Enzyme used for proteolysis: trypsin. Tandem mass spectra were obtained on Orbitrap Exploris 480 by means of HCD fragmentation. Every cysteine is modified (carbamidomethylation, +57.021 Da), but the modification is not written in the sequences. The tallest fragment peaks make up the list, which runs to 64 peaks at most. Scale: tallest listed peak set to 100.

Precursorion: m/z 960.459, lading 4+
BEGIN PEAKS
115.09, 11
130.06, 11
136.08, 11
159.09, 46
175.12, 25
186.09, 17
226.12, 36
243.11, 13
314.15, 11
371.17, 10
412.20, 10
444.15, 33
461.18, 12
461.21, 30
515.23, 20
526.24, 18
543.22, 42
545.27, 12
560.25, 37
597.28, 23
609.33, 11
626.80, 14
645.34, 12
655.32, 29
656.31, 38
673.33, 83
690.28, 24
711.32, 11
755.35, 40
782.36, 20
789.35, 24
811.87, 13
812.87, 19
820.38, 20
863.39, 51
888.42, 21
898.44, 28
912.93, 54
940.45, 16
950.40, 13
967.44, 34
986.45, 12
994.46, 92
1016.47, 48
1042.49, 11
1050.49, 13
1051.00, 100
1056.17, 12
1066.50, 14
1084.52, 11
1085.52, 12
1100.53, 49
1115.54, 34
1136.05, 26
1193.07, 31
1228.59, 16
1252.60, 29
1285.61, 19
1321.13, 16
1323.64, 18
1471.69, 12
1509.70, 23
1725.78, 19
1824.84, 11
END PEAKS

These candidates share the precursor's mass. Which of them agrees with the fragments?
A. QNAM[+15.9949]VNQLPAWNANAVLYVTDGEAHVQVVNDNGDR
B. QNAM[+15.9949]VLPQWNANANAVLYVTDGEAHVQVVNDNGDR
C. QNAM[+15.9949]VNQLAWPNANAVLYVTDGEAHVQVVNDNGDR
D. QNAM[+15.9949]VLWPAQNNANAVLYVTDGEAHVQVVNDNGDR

B, i.e. QNAM[+15.9949]VLPQWNANANAVLYVTDGEAHVQVVNDNGDR.

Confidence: 0.99
Annotation:
136.08	immonium Y
159.09	immonium W
175.12	y1
186.09	internal NA
226.12	internal PQ
243.11	b2
314.15	b3
371.17	internal NANA
412.20	internal PQW
444.15	b4-NH3
461.18	b4
461.21	y4
526.24	internal PQWN
543.22	b5-NH3
560.25	b5
597.28	internal PQWNA
609.33	b6-CH4SO
626.80	y11^2
645.34	a6
655.32	b6-H2O
656.31	b6-NH3
673.33	b6
690.28	y6
711.32	internal PQWNAN
755.35	y14^2
789.35	y7
812.87	y15^2
863.39	y16^2
888.42	y8
898.44	b8
912.93	y17^2
994.46	y18^2
1016.47	y9
1042.49	y19-NH3^2
1051.00	y19^2
1056.17	y29^3
1084.52	b9
1085.52	b9 isotope
1100.53	y20^2
1115.54	y10
1136.05	y21^2
1193.07	y22^2
1228.59	y23^2
1252.60	y11
1285.61	y24^2
1321.13	y25^2
1323.64	y12
1509.70	y14
1725.78	y16
1824.84	y17